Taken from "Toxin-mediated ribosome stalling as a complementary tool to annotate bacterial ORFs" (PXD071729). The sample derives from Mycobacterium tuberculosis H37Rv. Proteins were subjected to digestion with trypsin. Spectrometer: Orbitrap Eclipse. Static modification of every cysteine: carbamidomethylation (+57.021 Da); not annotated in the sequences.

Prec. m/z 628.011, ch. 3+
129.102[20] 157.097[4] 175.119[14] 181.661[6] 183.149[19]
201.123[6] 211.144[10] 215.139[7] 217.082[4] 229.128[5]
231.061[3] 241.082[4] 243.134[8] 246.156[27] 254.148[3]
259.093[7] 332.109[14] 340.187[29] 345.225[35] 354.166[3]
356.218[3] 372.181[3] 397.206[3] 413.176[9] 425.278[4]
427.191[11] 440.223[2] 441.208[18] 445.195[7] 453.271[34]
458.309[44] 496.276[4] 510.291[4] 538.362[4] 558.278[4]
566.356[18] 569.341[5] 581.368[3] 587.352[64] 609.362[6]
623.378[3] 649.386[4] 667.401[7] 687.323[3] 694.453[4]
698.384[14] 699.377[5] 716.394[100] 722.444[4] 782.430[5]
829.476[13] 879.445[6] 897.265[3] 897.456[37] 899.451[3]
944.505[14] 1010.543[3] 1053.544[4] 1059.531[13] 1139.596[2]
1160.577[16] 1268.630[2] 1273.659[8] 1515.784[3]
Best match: GVPIELLTDDIEELVAR (confidence 0.99)
Calculated monoisotopic mass: 1881.0095 Da; Intensity explained: 80%; Bonds covered: 15 of 16; Protein match: Homoserine dehydrogenase (hom, P9WPX1); Residues: 56-72; Taxon: Mycobacterium tuberculosis; Residues the ladder does not order: G1-V2
What each peak is: 129.10 a2, 157.10 b2, 175.12 y1, 183.15 internal-PI-CO, 211.14 internal-PI, 215.14 internal-LT, 217.08 internal-TD, 229.13 y2-NH3, 231.06 internal-DD, 241.08 internal-EE-H2O, 243.13 internal-IE, 246.16 y2, 254.15 b3, 259.09 internal-EE, 332.11 internal-TDD, 340.19 internal-PIE, 345.23 y3, 356.22 internal-IEL, 445.20 internal-LTDD, 453.27 internal-PIEL, 458.31 y4, 496.28 b5, 566.36 internal-PIELL, 569.34 y5-H2O, 581.37 a6, 587.35 y5, 609.36 b6, 667.40 internal-PIELLT, 694.45 a7, 698.38 y6-H2O, 716.39 y6, 722.44 b7, 829.48 y7, 944.51 y8, 1053.54 b10, 1059.53 y9, 1160.58 y10, 1273.66 y11, 1515.78 y13